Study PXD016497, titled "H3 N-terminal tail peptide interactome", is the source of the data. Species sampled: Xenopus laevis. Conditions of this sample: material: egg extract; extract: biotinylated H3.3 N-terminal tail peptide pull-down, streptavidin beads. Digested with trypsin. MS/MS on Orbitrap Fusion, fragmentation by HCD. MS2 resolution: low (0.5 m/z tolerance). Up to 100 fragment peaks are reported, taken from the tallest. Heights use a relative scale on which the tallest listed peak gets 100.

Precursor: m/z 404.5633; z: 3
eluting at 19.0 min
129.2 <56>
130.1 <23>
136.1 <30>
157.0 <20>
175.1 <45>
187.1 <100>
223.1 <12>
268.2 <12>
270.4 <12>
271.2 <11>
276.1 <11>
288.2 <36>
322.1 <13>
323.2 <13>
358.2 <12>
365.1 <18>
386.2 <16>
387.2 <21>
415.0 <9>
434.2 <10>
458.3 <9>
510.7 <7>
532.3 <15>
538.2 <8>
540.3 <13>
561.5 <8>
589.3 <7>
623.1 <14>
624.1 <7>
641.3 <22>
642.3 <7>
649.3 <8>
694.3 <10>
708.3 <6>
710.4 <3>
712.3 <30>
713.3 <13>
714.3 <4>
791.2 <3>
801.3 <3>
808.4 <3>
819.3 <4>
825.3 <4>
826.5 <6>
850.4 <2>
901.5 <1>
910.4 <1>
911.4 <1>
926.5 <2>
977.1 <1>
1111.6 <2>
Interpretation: TLATIATHDLR
Probability: 0.99
Molecular formula: C52H90N16O17
Precursor error: +0.9 ppm
Intensity explained: 52%
Bond coverage: 7 of 10
Protein: Leucine rich repeat containing 47 L homeolog (lrrc47.L, Q7T0Y0)
Observed mass: 1210.668 Da
Order taken from the database: T1-A3, H8-D9
Fragment annotation: {"187.1": "a2", "175.1": "y1", "288.2": "y2", "712.3": "y6", "641.3": "y5", "387.2": "b4", "157.0": "y1-18", "386.2": "y3-17", "540.3": "y4", "713.3": "y6+i", "268.2": "b3-18", "276.1": "y7^3", "694.3": "y6-18", "642.3": "y5+i", "825.3": "y7", "808.4": "y7-17", "926.5": "y8"}